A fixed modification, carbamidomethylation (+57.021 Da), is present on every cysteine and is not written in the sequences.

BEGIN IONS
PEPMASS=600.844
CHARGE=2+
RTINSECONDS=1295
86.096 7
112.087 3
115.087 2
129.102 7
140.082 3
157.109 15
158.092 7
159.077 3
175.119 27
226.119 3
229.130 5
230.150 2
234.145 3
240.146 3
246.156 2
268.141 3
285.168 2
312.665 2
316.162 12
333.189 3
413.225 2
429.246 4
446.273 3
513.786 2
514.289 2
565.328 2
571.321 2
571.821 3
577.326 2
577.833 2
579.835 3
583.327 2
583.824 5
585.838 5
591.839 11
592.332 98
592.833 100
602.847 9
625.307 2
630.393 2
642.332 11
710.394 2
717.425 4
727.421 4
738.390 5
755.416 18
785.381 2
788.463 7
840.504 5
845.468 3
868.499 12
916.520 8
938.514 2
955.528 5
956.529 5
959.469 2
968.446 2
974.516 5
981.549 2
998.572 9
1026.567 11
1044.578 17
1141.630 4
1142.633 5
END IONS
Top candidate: RQQASAIISAR
ID confidence: 99%
Intensity explained: 84%
Bond coverage: 10 of 10
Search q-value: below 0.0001
Fragment ions: 86.10 is Imm-L/I; 112.09 is Imm-R-NH3; 157.11 is y1-H2O; 158.09 is y1-NH3; 159.08 is int. AS; 175.12 is y1; 229.13 is y2-NH3; 246.16 is y2; 268.14 is b2-NH3; 285.17 is b2; 312.67 is b6-H2O^2; 316.16 is y3-NH3; 333.19 is y3; 413.23 is b3; 429.25 is y4-NH3; 446.27 is y4; 513.79 is b10^2; 514.29 is b10^2+i; 591.84 is precursor-H2O^2; 592.33 is precursor-NH3^2; 592.83 is precursor-NH3^2+i; 625.31 is b6-NH3; 630.39 is y6; 642.33 is b6; 717.43 is y7; 727.42 is a7; 738.39 is b7-NH3; 755.42 is b7; 788.46 is y8; 840.50 is a8; 868.50 is b8; 916.52 is y9; 938.51 is b9-NH3; 955.53 is b9; 956.53 is b9+i; 998.57 is a10; 1026.57 is b10; 1044.58 is y10

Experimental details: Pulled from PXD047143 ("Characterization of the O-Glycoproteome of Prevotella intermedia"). Source organism: Prevotella intermedia ATCC 25611 = DSM 20706. The peptides come from proteins digested with trypsin. MS instrument: Orbitrap Fusion Lumos.